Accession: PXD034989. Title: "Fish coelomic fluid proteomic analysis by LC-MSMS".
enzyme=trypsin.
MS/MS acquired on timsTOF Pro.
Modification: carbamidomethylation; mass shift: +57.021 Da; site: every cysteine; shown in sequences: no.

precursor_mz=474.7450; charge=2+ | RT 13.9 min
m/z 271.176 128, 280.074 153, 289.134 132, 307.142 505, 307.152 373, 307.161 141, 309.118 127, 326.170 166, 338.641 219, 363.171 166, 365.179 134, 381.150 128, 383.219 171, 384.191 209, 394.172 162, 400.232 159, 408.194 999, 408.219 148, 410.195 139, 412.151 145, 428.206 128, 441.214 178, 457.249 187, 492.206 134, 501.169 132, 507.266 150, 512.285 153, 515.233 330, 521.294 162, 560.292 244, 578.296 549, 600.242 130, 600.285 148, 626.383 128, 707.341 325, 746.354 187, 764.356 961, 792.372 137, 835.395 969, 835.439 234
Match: LAGEGITCK - 0.99
Formula: C39H69N11O14S; Calculated monoisotopic mass: 947.4746 Da; Intensity explained: 50%; Cleavages seen: 7 of 8; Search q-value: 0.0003; Order not shown by the fragments: C8-K9
Fragment matches:
307.142 → y2
408.194 → y3
578.296 → y5
707.341 → y6
764.356 → y7
835.395 → y8
428.206 → b5
289.134 → y2-18
560.292 → y5-18
746.354 → y7-18